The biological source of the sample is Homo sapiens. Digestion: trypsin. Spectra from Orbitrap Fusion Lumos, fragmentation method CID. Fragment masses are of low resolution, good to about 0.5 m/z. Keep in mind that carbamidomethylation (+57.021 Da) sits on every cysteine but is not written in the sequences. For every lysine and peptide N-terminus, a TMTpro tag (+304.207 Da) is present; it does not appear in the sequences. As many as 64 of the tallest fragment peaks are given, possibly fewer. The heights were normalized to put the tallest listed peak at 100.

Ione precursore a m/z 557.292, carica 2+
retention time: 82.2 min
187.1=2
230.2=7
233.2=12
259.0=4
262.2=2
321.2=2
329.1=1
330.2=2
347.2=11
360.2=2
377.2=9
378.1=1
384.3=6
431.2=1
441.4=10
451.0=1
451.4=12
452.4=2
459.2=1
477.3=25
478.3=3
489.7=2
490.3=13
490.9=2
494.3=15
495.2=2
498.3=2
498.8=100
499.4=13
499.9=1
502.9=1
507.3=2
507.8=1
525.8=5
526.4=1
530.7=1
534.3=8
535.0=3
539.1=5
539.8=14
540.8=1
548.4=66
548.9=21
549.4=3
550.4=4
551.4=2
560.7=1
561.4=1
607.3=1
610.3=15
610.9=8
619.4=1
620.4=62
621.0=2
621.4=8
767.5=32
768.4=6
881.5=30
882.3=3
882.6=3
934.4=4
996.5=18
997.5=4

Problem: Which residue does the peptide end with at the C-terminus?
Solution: Valine [V].

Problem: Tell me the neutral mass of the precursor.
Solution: 1112.569 Da, where the mass equals 2 times (m/z − 1.00728).

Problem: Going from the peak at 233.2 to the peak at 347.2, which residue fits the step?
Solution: The gap comes to 114.0. The residue that fits is asparagine (N), residue mass 114.0.

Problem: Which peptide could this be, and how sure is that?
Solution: SDIFNDV
Reliability: 98%
Runners-up: none

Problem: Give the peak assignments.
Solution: y2 (233.2), y3-NH3 (330.2), y3 (347.2), y4-NH3 (477.3), y4-NH3 13C (478.3), y4 (494.3), y4 13C (495.2), b2 (507.3), precursor-H2O^2+ (548.4), b3 (620.4), b4 (767.5), b4 13C (768.4), b5 (881.5), b6 (996.5), b6 13C (997.5)

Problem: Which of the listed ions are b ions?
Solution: b2, b3, b4, b5 and b6.